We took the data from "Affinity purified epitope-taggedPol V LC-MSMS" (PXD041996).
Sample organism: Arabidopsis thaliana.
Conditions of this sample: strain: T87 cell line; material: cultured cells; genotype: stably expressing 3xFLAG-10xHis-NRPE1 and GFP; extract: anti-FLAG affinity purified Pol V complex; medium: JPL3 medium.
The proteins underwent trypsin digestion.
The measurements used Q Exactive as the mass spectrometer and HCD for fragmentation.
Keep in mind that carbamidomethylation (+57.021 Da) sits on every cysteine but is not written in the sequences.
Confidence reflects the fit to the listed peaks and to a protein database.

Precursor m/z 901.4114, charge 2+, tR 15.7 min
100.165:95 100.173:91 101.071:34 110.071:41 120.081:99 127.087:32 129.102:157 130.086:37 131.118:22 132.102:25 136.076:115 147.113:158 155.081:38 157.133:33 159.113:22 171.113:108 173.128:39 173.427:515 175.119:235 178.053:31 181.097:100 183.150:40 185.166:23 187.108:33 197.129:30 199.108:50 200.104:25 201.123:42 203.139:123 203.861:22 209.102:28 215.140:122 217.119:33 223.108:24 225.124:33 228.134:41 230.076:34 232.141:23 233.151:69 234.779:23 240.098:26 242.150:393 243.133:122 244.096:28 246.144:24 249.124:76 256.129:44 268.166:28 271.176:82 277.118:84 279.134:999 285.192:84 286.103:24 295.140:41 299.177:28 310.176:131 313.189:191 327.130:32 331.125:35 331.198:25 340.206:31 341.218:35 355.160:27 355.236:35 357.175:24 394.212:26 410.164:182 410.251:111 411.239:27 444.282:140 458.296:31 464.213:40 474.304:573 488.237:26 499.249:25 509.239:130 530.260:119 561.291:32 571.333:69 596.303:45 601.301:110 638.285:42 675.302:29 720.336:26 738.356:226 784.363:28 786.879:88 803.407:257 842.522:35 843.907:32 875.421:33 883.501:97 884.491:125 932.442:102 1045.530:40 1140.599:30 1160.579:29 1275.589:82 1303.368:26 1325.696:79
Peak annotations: y1 +K at 147.113, y2 +Y at 310.176, y4 +GY at 530.260, y5 +A at 601.301, y6 +H at 738.356, y7 +H at 875.421, y8 +G at 932.442, y9 +L at 1045.530, y11 +DD at 1275.589, y11++ at 638.285, y14++ +PTV at 786.879, y16++ +GG at 843.907, b3 +DGG at 230.076, b4 +P at 327.130, y1-H2O at 129.102, y1-NH3 at 130.086, b5-H2O at 410.164, b6-H2O at 509.239, int(GPT) at 256.129, immonium H at 110.071, immonium Y at 136.076
Putative peptide: DGGPTVDDLGHHAGYYK (confidence 0.99)
PTMs: none; Formula: C79H112N22O27; Calculated monoisotopic mass: 1800.8067 Da; Bond coverage: 12 of 16; Cleavage: one end was not made by the enzyme